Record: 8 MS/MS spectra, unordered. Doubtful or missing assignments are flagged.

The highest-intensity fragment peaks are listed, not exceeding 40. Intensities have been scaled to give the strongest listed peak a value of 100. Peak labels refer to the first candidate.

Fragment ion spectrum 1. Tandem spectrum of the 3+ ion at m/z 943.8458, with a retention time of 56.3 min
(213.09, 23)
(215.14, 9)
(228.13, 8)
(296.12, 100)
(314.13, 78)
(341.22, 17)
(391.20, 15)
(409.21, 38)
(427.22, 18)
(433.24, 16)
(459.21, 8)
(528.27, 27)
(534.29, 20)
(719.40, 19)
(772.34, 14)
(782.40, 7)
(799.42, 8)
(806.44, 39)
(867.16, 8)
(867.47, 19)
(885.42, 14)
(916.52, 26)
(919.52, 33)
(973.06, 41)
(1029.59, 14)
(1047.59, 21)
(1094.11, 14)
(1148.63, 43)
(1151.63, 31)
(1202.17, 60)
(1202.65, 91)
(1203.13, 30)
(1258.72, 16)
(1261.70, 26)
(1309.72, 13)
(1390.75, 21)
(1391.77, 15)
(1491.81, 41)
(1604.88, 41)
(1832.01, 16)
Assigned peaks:
* 433.24 = y4
* 534.29 = y5 +T
* 719.40 = y6 +K[+57.0215]
* 806.44 = y7 +S
* 919.52 = y8 +L
* 1047.59 = y9 +Q
* 1148.63 = y10 +T
* 1261.70 = y11 +L
* 1390.75 = y12 +E
* 1491.81 = y13 +T
* 1604.88 = y14 +L
* 1832.01 = y16 +NI
* 916.52 = y16(2+)
* 973.06 = y17(2+) +L
* 1029.59 = y18(2+) +L
* 1094.11 = y19(2+) +E
* 1151.63 = y20(2+) +D
* 1202.17 = y21(2+) +T
* 213.09 = b2 +DP
* 314.13 = b3 +T
* 427.22 = b4 +L
* 528.27 = b5 +T
* 772.34 = b7 +DE
* 885.42 = b8 +L
* 296.12 = b3-H2O
* 409.21 = b4-H2O
* 215.14 = internal-TL
* 228.13 = internal-LN
* 341.22 = internal-LLN
* 459.21 = internal-LTDE
First choice: DPTLTDELLNILTELTQLSK[+57.0215]TTNAK
Certainty: probable, 90%
PTMs: carbamidomethylation on K20
Share of listed intensity explained: 80%
Cleavages seen: 19 of 24

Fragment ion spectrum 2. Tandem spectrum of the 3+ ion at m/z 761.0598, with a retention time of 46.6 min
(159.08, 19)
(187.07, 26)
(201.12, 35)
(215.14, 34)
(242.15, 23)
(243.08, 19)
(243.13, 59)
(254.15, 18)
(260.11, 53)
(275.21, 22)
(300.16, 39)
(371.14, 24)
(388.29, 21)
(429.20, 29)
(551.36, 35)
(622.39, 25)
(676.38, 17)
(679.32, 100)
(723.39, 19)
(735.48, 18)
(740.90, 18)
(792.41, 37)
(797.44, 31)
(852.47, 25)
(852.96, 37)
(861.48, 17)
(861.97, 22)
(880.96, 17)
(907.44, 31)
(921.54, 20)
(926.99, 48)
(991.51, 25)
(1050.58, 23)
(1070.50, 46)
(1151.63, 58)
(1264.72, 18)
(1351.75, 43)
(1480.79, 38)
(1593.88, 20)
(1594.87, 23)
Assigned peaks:
* 275.21 = y2 +KK
* 388.29 = y3 +L
* 551.36 = y4 +Y
* 622.39 = y5 +A
* 735.48 = y6 +L
* 921.54 = y7 +E[+57.0215]
* 1050.58 = y8 +E
* 1151.63 = y9 +T
* 1264.72 = y10 +L
* 1351.75 = y11 +S
* 676.38 = y11(2+)
* 1480.79 = y12 +E
* 740.90 = y12(2+)
* 1593.88 = y13 +I
* 797.44 = y13(2+)
* 861.48 = y14(2+) +Q
* 926.99 = y15(2+) +M
* 991.51 = y16(2+) +E
* 187.07 = b2 +AD
* 300.16 = b3 +L
* 429.20 = b4 +E
* 852.47 = y14-H2O(2+)
* 852.96 = y14-NH3(2+)
* 159.08 = a2
* 201.12 = internal-SL
* 215.14 = internal-LT
* 242.15 = internal-QI
* 243.13 = internal-LE
* 260.11 = internal-MQ
* 861.97 = y14(2+) 13C
* 1594.87 = y13 13C
First choice: ADLEMQIESLTEE[+57.0215]LAYLKK
Certainty: probable, 85%
Competing matches: anything else (outside chance, 15%)
PTMs: carbamidomethylation on E13
Share of listed intensity explained: 75%
Cleavages seen: 16 of 18

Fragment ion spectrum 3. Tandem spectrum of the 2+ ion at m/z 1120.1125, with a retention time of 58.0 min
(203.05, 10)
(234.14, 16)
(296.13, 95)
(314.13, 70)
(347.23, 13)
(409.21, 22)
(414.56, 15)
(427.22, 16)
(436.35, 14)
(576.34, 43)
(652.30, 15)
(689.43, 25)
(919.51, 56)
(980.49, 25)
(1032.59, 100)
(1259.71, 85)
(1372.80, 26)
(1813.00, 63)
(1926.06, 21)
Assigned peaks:
* 234.14 = y2 +SK
* 347.23 = y3 +L
* 576.34 = y5 +TQ
* 689.43 = y6 +L
* 919.51 = y8 +TE
* 1032.59 = y9 +L
* 1259.71 = y11 +NI
* 1372.80 = y12 +L
* 1813.00 = y16
* 1926.06 = y17 +L
* 314.13 = b3 +DPT
* 427.22 = b4 +L
* 980.49 = b9
* 296.13 = b3-H2O
* 409.21 = b4-H2O
First choice: DPTLTD[-18.0106]ELLNILTELTQLSK
Certainty: favoured, 75%
Competing matches: DPTLTDE[-18.0106]LLNILTELTQLSK (outside chance, 10%); DPTLT[-18.0106]DELLNILTELTQLSK (outside chance, 5%)
The fragments leave the site open.

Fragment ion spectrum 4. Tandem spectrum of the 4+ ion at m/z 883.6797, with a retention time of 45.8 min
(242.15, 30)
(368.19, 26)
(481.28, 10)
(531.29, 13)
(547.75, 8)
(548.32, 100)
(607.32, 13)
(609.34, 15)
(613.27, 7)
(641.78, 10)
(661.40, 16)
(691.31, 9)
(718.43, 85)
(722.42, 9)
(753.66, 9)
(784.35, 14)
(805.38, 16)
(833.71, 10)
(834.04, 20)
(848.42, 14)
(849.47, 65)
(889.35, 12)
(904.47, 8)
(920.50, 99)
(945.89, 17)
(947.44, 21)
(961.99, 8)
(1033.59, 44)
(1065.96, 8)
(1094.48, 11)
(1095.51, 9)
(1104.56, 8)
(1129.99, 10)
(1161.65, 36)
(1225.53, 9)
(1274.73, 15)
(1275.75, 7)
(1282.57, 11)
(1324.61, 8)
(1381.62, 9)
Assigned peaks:
* 548.32 = y4
* 661.40 = y5 +I
* 718.43 = y6 +G
* 849.47 = y7 +M
* 920.50 = y8 +A
* 1033.59 = y9 +I
* 1161.65 = y10 +Q
* 1274.73 = y11 +L
* 1104.56 = y20(2+)
* 242.15 = b2 +LQ
* 607.32 = b5 +VEH
* 547.75 = b9(2+)
* 1225.53 = b10 +M
* 613.27 = b10(2+)
* 1324.61 = b11 +V
* 531.29 = y4-NH3
* 947.44 = b8-H2O
First choice: LQVEHPC[+57.0215]TEMVADVNLP[+15.9949]AAQLQIAMGIPLYR plus a calcium ion in place of two protons (+37.947 Da), site not determined
Certainty: outside chance, 20%
Competing matches: LQVEHPC[+57.0215]TEM[+15.9949]VADVNLPAAQLQIAMGIPLYR with a calcium ion in place of two protons (+37.947 Da) (unlocalised) (outside chance, 20%); anything else (uncertain, 60%)
The fragments leave the site open.

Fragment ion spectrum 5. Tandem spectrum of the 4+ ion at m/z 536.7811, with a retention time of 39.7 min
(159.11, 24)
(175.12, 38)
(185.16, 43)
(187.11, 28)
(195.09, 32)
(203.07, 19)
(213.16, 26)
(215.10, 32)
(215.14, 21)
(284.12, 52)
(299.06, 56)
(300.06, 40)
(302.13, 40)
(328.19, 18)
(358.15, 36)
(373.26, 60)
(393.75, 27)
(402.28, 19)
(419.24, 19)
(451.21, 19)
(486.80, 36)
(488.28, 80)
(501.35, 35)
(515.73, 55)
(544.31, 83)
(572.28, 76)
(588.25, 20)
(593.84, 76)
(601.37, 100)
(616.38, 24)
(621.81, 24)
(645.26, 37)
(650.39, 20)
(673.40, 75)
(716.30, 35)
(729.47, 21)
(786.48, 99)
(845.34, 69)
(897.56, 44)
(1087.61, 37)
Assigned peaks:
* 402.28 = y3 +VRK
* 501.35 = y4 +V
* 673.40 = y5 +D[+57.0215]
* 786.48 = y6 +L
* 393.75 = y6(2+)
* 486.80 = y8(2+) +SV
* 1087.61 = y9 +D
* 544.31 = y9(2+)
* 593.84 = y10(2+) +V
* 650.39 = y11(2+) +L
* 195.09 = b2 +GH
* 358.15 = b3 +Y
* 588.25 = b5 +TE
* 645.26 = b6 +G
* 716.30 = b7 +A
* 845.34 = b8 +E
* 159.11 = internal-SV-CO
* 185.16 = internal-LV-CO
* 187.11 = internal-SV
* 203.07 = internal-DS
* 213.16 = internal-LV
* 215.10 = internal-VD
* 284.12 = internal-VDS-H2O
* 302.13 = internal-VDS
* 328.19 = internal-LVD
First choice: GHYTEGAELVDSVLD[+57.0215]VVRK
Certainty: favoured, 75%
Competing matches: anything else (outside chance, 25%)

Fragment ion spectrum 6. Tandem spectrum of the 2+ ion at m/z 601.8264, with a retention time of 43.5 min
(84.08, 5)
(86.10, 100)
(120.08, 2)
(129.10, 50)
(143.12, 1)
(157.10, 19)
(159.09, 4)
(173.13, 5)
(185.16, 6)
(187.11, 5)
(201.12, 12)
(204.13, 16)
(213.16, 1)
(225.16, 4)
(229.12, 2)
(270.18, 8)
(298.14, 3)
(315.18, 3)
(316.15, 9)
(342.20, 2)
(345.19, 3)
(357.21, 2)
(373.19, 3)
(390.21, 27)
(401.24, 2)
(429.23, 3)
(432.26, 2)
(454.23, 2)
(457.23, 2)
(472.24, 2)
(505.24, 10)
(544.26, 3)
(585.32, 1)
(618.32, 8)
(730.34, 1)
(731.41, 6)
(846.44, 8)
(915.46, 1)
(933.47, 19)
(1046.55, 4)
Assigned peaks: none made
First choice: unknown

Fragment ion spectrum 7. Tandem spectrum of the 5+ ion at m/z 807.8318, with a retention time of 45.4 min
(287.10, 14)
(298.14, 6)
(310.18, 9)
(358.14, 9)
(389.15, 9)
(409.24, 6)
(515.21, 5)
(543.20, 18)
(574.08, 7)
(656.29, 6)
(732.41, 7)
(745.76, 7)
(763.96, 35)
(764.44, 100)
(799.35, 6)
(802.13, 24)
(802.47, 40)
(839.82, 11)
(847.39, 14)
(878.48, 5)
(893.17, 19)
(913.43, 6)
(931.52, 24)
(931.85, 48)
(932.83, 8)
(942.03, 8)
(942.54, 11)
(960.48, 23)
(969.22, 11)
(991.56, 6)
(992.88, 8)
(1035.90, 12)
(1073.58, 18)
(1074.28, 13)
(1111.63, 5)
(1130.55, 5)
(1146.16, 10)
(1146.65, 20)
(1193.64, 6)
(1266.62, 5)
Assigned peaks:
* 310.18 = y2 +YK
* 409.24 = y3 +V
* 763.96 = y12(2+)
* 1146.16 = y19(2+)
* 764.44 = y19(3+)
* 802.13 = y20(3+) +L
* 839.82 = y21(3+) +I
* 893.17 = y22(3+) +C[+57.0215]
* 931.52 = y23(3+) +D
* 969.22 = y24(3+) +L
* 992.88 = y25(3+) +A
* 1035.90 = y26(3+) +E
* 1073.58 = y27(3+) +L
* 287.10 = b3 +DGN
* 358.14 = b4 +A
* 1130.55 = b12
* 799.35 = b9-H2O
* 913.43 = b10-NH3
* 389.15 = internal-LDC[+57.0215]
* 802.47 = y20(3+) 13C
* 931.85 = y23(3+) 13C
First choice: DGNASGTTLLEALDC[+57.0215]ILPPTRPTDK[+57.0215]PLRLPLQDVYK
Certainty: outside chance, 20%
Competing matches: DGNASGTTLLEALDC[+57.0215]ILPPTRPTDKPLRLPLQD[+57.0215]VYK (outside chance, 15%); anything else (favoured, 65%)
The fragments leave the site open.

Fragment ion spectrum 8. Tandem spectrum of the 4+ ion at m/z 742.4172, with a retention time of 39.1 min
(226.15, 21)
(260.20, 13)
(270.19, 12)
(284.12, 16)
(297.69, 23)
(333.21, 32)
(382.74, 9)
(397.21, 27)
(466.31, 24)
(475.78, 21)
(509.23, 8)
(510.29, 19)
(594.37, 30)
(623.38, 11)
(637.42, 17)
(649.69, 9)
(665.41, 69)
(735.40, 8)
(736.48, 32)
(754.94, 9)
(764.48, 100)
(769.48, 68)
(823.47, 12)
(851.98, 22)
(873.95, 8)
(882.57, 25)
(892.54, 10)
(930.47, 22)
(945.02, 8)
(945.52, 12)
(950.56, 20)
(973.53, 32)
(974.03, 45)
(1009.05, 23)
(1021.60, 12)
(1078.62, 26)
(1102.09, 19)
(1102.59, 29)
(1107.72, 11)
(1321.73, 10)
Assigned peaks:
* 260.20 = y2 +LK
* 769.48 = y6
* 882.57 = y7 +L
* 1107.72 = y9 +PK
* 754.94 = y13(2+)
* 823.47 = y14(2+) +H
* 851.98 = y15(2+) +G
* 945.02 = y16(2+) +W
* 973.53 = y17(2+) +G
* 1009.05 = y18(2+) +A
* 1102.09 = y19(2+) +W
* 270.19 = b2 +RI
* 466.31 = b4 +PV
* 594.37 = b5 +Q
* 297.69 = b5(2+)
* 665.41 = b6 +A
* 333.21 = b6(2+)
* 764.48 = b7 +V
* 382.74 = b7(2+)
* 950.56 = b8 +W
* 475.78 = b8(2+)
* 1021.60 = b9 +A
* 1078.62 = b10 +G
* 1321.73 = b12 +WG
* 930.47 = b17(2+)
* 637.42 = a6
* 736.48 = a7
* 226.15 = internal-PK
* 284.12 = internal-PE[+57.0215]
* 397.21 = internal-LPE[+57.0215]
* 510.29 = internal-LPE[+57.0215]L
* 623.38 = internal-PE[+57.0215]LLL
* 945.52 = y16(2+) 13C
* 974.03 = y17(2+) 13C
* 1102.59 = y19(2+) 13C
First choice: RIPVQAVWAGWGHASENPKLPE[+57.0215]LLLK
Certainty: favoured, 70%
Competing matches: anything else (outside chance, 30%)

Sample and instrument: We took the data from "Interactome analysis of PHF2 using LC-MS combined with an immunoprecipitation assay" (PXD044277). The sample material stems from Homo sapiens. Sample details: strain: HepG2; material: cells; genotype: overexpression of Flag/SBP-tagged PHF2; extract: streptavidin affinity pull-down; treatment: bait: Flag/SBP-PHF2. The peptides result from digestion with trypsin. Note that the data were acquired on Q Exactive with HCD fragmentation.